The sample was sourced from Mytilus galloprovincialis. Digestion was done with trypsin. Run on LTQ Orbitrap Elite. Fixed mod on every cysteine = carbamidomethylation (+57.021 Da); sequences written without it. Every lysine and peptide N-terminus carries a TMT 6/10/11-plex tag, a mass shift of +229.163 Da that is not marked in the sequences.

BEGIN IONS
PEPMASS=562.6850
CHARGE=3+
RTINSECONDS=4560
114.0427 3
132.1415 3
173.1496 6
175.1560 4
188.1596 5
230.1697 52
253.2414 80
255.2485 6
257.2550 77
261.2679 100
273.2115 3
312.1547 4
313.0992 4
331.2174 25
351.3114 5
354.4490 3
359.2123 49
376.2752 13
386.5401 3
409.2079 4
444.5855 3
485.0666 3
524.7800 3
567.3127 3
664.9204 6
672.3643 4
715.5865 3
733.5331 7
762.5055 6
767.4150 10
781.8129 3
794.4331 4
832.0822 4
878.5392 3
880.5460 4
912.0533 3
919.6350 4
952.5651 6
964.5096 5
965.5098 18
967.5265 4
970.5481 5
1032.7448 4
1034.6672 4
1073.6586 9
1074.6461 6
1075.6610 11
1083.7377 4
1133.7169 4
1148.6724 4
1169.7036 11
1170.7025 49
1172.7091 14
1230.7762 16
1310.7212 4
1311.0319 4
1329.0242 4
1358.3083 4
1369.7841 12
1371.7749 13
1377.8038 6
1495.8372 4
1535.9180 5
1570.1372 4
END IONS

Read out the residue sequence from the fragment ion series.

Charge 3+ and m/z 562.6850 put the neutral mass of the precursor at 1685.033 Da.

y series, C-terminal residue first, counted from water plus a proton (19.018):
y1 376.2752: +357.2574 = K(+229.16)
y2 733.5331: +357.2579 = K(+229.16)
y4 919.6350: +186.1019 = a gap that could be S + V
y5 1034.6672: +115.0322 = D
y6 1133.7169: +99.0497 = V
y7 1230.7762: +97.0593 = P
Spacing between the final y ion and MH+: 455.26 = a gap that could be E + P, after taking off the terminal +229.16

b fragments, read from the N-terminus, starting with one proton (1.007):
b1 359.2123: +358.2050 = E with the terminal +229.16
b? 767.4150: +408.2027 = an open gap

b 359.2123 plus y 1230.7762 differs from the neutral mass plus two protons by 97.06 = P

That gives EPPVD{186.1019}KK; these steps do not settle the rest.

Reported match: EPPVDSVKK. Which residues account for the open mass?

SV accounts for the 186.1019 gap (calc. 186.100).
Whole peptide: calculated 1685.033 Da, measured 1685.033.

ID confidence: secure
Interpreted peaks:
230.1697 tag ion
331.2174 a1
359.2123 b1
376.2752 y1
733.5331 y2
767.4150 b5
919.6350 y4
1034.6672 y5
1133.7169 y6
1230.7762 y7